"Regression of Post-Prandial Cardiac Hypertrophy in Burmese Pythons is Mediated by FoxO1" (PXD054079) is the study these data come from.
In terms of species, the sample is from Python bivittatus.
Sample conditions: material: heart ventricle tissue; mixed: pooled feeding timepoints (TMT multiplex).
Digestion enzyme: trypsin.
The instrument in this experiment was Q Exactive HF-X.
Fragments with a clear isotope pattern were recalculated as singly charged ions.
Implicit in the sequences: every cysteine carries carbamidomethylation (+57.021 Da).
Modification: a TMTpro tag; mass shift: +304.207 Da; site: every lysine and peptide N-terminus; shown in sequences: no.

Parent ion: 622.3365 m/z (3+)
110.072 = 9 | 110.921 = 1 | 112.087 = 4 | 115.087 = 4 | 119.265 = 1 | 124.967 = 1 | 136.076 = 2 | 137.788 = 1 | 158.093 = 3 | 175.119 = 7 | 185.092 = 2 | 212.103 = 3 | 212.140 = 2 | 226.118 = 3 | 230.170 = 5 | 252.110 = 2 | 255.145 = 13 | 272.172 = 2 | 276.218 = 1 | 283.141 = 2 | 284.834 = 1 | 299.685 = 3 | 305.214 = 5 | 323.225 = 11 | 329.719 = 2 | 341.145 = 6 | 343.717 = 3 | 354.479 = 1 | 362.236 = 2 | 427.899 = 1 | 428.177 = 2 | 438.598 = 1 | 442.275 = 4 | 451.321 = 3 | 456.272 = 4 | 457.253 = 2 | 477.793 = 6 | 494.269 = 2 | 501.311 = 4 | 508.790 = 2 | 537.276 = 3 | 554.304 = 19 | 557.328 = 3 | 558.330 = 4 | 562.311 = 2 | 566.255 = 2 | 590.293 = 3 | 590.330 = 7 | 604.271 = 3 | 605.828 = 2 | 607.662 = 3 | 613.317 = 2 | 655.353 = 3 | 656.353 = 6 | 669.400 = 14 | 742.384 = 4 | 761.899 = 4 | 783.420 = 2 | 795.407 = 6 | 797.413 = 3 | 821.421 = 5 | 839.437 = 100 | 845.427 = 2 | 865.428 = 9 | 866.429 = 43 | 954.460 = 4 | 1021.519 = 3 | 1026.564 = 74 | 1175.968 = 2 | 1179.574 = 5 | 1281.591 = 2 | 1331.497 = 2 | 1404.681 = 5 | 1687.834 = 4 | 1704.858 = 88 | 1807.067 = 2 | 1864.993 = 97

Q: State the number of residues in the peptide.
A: 16 residues.

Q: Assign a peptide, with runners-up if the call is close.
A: RGPAPQDPSTPGGAPR
Match probability: 99%

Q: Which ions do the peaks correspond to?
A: y_1 175.12, y_2 272.17, y_5 457.25, y_6 554.30, y_7 655.35, y_8 742.38, y_9 839.44, y_10 954.46, y_12 1179.57, y_12++ 590.29, y_15 1404.68, b_4++ 343.72, b_6++ 456.27, b_7 1026.56, b_8++ 562.31, b_9++ 605.83, b_10++ 656.35, b_13++ 761.90, b_14++ 797.41, y_1-NH3 158.09, y_2-NH3 255.15, y_6-NH3 537.28, y_9-H2O 821.42, b_2-NH3 501.31, b_3-NH3++ 299.69, b_4-NH3 669.40, parent 1864.99, internal-PS 185.09, internal-PGG 212.10, internal-PQ 226.12, internal-PGGA 283.14, internal-PQD 341.15, internal-QDPS 428.18, imm R-NH3 112.09, tag ion 305.21